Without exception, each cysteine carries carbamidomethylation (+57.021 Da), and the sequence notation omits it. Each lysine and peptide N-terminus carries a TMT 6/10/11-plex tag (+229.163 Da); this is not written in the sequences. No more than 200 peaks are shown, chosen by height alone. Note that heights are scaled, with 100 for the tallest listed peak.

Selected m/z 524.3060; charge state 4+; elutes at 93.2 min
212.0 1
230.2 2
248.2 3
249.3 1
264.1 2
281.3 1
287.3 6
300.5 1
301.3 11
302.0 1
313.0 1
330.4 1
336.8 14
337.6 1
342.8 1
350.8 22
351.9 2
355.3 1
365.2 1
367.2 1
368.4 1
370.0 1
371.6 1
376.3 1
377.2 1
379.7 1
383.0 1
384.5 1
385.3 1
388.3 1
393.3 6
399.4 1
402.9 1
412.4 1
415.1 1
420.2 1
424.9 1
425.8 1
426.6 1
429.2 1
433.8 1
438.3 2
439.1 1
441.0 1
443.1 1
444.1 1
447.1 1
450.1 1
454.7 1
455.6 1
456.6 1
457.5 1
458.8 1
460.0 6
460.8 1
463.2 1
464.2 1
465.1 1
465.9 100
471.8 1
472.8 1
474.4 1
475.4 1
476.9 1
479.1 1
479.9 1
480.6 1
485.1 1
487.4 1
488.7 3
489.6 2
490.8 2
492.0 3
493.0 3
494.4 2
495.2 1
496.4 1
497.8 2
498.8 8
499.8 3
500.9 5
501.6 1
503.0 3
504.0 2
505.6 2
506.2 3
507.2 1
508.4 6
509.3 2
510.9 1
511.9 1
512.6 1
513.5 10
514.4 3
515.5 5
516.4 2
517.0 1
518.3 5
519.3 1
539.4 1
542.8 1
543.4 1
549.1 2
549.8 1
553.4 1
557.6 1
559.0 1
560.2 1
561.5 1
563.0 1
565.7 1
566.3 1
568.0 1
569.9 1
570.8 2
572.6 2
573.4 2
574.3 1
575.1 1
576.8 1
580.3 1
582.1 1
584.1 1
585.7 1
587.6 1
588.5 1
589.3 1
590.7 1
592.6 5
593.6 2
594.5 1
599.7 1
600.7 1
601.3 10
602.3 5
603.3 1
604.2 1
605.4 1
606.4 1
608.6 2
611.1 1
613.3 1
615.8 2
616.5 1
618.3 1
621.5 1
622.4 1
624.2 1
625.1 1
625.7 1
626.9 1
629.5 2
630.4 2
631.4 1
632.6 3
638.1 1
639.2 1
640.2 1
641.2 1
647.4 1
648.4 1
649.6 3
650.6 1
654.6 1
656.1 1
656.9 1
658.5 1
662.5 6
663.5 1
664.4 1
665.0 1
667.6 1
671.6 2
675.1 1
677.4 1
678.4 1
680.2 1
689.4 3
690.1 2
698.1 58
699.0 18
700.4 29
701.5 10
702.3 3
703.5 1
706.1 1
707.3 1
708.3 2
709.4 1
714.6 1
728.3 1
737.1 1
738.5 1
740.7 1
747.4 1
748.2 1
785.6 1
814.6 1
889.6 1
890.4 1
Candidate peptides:
  HAYVPNSAPWKPIR 99%
Formula: C93[13C]8H154N24[15N]2O22; Matched intensity: 50%; Organism: Homo sapiens; Precursor neutral mass: 2093.195 Da; Residues whose order the peaks leave open: H1-A2, S7-A8, P9-R14
Matched peaks: y10+++ 465.9; y10++ 698.1; b4 700.4; b4++ 350.8; b3++ 301.3; y6++ 513.5; b3 601.3; b4 iso1 701.5; y8++ 592.6; b3 iso1 602.3; y9++ 649.6; b2 438.3

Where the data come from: Sample source (organism): Homo sapiens. The study used BioID2 proximity labeling in intact cells to find proteins that selectively interact with the GTP-bound (active) form of Gαi1. Biotinylated proteins from cells expressing BioID2-tagged Gαi1 constructs, including a constitutively active mutant, were compared by TMT 10-plex quantitative proteomics. All conditions are multiplexed in one pooled, fractionated sample. Cleaved with trypsin. Acquired on Orbitrap Fusion with CID. Fragments were measured at unit resolution, so match them within 0.5 m/z.